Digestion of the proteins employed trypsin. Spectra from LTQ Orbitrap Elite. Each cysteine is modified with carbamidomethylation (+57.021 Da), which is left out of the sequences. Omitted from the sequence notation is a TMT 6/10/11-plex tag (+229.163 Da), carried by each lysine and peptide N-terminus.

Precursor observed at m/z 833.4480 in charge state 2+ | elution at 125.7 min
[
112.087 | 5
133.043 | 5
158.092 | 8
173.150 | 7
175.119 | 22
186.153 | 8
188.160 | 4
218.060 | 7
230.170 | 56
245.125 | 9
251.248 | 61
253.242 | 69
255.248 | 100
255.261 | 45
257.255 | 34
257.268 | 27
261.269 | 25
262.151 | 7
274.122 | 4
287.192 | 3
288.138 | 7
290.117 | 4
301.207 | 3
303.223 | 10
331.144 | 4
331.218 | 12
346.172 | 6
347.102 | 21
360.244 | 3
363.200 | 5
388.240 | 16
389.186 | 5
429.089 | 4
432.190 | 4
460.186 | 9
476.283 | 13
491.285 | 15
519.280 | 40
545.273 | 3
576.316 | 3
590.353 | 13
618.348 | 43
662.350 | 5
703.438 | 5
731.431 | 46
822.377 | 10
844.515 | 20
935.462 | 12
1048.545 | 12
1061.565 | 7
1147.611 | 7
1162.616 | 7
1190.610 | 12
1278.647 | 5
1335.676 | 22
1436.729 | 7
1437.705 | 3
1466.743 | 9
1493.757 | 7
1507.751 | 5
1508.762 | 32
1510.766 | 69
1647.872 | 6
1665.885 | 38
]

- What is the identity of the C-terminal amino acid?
  Arginine, symbol R.

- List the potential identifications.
  TGMVLLCGEITSR
Confidence: firm, 99%

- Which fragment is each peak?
  112.087 is imm R-NH3; 133.043 is imm C(cam); 158.092 is y1-NH3; 175.119 is y1; 230.170 is intact tag; 245.125 is y2-NH3; 262.151 is y2; 288.138 is internal GMV; 303.223 is a1; 331.144 is internal LCG; 331.218 is b1; 346.172 is y3-NH3; 347.102 is internal CGE; 360.244 is a2; 363.200 is y3; 388.240 is b2; 460.186 is internal LCGE; 476.283 is y4; 491.285 is a3; 519.280 is b3; 590.353 is a4; 618.348 is b4; 662.350 is y6; 703.438 is a5; 731.431 is b5; 822.377 is y7; 844.515 is b6; 935.462 is y8; 1048.545 is y9; 1061.565 is b8; 1147.611 is y10; 1162.616 is a9; 1190.610 is b9; 1278.647 is y11; 1335.676 is y12; 1665.885 is p